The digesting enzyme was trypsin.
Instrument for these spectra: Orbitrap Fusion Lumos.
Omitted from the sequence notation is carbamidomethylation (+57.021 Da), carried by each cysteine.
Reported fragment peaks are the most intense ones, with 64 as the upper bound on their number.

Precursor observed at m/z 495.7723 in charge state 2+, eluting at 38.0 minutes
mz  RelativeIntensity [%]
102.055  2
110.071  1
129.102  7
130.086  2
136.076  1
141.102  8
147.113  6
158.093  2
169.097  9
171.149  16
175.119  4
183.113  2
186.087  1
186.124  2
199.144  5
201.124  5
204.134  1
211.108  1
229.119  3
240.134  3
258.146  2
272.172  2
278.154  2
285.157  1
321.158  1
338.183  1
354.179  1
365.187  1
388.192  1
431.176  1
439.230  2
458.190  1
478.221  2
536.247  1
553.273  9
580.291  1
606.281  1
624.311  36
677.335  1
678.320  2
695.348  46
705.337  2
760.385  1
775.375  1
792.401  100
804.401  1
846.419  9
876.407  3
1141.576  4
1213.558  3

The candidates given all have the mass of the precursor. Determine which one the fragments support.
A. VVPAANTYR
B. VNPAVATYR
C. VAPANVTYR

VVPAANTYR, option A. b and y ions that find a matching peak: 8 for A, 3 for B and 3 for C.

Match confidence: confident, 99%
Interpreted peaks:
- 136.076: immonium Y
- 141.102: internal-PA-CO
- 158.093: y1-NH3
- 169.097: internal-PA
- 171.149: a2
- 175.119: y1
- 186.087: internal-AN
- 199.144: b2
- 240.134: internal-PAA
- 321.158: y2-NH3
- 338.183: y2
- 354.179: internal-PAAN
- 388.192: y7-NH3 2+
- 439.230: y3
- 536.247: y4-NH3
- 553.273: y4
- 624.311: y5
- 677.335: y6-H2O
- 678.320: y6-NH3
- 695.348: y6
- 775.375: y7-NH3
- 792.401: y7